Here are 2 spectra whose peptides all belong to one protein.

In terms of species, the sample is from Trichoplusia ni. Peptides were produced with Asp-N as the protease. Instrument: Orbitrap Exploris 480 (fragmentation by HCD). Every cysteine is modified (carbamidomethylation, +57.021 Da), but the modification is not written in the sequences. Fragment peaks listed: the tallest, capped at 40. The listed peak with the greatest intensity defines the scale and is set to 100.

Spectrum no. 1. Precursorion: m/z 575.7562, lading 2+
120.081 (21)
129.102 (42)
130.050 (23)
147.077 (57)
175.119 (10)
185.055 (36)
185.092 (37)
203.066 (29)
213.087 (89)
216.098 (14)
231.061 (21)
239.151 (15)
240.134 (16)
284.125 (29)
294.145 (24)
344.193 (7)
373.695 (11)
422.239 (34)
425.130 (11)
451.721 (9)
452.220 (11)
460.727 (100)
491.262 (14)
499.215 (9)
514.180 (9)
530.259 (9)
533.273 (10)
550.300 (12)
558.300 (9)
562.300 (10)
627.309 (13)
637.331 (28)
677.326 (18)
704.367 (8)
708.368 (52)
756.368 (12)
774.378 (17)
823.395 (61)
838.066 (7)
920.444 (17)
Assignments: y1 +Q 147.077, y2 +F 294.145, y3 +K 422.239, y4 +Q 550.300, y5 +S 637.331, y6 +A 708.368, y7 +D 823.395, y8 +P 920.444, y8^2 460.727, b2 +DD 231.061, b5 +PDA 514.180, y1-NH3 130.050, y4-NH3 533.273, y8-H2O^2 451.721, y8-NH3^2 452.220, b4-H2O 425.130, a2 203.066, int(DP-CO) 185.092, int(DP) 213.087, int(SQ) 216.098, int(PDA) 284.125, int(SQK) 344.193, int(SQKF) 491.262, int(PDASQ) 499.215, int(PDASQK) 627.309, Imm-F 120.081
Best candidate: DDPDASQKFQ, 0.99

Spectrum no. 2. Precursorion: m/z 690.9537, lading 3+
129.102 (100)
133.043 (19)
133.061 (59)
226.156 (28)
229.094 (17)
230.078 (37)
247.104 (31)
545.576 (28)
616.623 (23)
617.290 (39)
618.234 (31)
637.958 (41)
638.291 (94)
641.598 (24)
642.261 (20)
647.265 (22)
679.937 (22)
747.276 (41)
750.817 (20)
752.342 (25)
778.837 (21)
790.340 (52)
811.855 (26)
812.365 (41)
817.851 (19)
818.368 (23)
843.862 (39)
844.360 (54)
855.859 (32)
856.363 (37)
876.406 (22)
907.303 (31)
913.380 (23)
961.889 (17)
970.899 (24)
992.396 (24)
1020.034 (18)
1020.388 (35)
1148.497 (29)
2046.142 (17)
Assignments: y1 +N 133.061, y2 +N 247.104, b5 618.234, b6 +E 747.276, b7 +C 907.303, b8 +L 1020.388, b13^2 790.340, b14^2 +M 855.859, y2-H2O 229.094, y2-NH3 230.078, a8 992.396, Imm-C(cam) 133.043, b14^2 iso1 856.363
Best candidate: DRCGEECLKKDGMMNNN, 0.99

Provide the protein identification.
DnaJ homolog shv (LOC113493285, A0A7E5VFE9).

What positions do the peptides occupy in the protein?
DDPDASQKFQ (59-68), DRCGEECLKKDGMMNNN (87-103).

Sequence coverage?
8% of the protein: 27 of 353 residues.